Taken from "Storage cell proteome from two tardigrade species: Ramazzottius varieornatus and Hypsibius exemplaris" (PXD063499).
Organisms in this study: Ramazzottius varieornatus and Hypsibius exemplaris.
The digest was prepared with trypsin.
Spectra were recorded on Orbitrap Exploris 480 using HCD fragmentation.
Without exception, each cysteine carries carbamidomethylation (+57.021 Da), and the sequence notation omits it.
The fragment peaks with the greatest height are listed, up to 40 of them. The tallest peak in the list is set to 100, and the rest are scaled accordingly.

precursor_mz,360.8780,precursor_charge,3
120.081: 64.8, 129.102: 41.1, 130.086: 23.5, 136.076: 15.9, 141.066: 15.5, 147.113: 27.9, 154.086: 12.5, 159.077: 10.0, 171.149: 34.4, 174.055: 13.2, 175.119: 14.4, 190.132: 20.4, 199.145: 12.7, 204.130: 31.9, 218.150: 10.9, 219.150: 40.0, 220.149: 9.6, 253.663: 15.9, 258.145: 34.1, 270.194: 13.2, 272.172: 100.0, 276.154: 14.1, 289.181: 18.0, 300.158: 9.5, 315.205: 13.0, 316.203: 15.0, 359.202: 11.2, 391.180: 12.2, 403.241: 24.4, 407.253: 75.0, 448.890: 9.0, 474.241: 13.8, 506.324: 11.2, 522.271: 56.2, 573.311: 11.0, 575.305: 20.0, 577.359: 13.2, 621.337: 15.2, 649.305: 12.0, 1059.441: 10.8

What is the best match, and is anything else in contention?
RLHVALDEK, probability 99%

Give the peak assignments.
147.113 = y1, 276.154 = y2, 391.180 = y3, 575.305 = y5, 270.194 = b2, 407.253 = b3, 204.130 = b3++, 506.324 = b4, 253.663 = b4++, 577.359 = b5, 289.181 = b5++, 403.241 = b7++, 129.102 = y1-H2O, 130.086 = y1-NH3, 258.145 = y2-H2O, 300.158 = internal ALD

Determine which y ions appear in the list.
y1, y2, y3 and y5.

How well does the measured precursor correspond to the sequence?
The calculated m/z comes out at 360.8769, for an error of +3.2 ppm.